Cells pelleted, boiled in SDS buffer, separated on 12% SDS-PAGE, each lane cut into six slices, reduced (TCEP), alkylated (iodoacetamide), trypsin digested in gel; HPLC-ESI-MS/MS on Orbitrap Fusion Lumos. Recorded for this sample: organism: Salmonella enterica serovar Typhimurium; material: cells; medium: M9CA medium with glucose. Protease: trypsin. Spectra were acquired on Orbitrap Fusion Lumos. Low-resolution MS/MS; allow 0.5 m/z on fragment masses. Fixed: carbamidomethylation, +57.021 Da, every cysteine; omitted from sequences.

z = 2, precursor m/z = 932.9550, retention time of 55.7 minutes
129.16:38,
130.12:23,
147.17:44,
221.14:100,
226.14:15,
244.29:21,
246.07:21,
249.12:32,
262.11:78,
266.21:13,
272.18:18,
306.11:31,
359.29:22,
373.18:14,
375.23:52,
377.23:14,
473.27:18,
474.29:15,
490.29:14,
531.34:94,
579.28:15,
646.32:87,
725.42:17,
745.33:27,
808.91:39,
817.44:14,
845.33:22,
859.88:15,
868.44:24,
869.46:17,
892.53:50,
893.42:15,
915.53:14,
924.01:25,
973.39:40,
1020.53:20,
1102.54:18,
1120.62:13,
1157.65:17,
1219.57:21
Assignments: 221.14 is a2, 531.34 is y5, 646.32 is y6, 262.11 is y2, 375.23 is y3, 892.53 is y8, 147.17 is y1, 973.39 is b9, 808.91 is y15²⁺, 129.16 is y1-H2O, 249.12 is b2, 306.11 is b3, 745.33 is y7, 924.01 is precursor-H2O²⁺, 359.29 is b4-H2O, 845.33 is b8, 1219.57 is b11, 1020.53 is y9, 1102.54 is b10-H2O, 1157.65 is y10, 474.29 is y4, 859.88 is b16²⁺, 579.28 is y10²⁺, 893.42 is y8 13C, 377.23 is b4, 1120.62 is b10
Likeliest peptide: TFGAEDSHKFVN[Deamidated]GVLDK
Chance of being right: 99%
PTMs: deamidation on N12
Elemental formula: C83H125N21O28
Error: -2.6 ppm
Share of listed intensity explained: 79%
Measured neutral mass: 1863.895 Da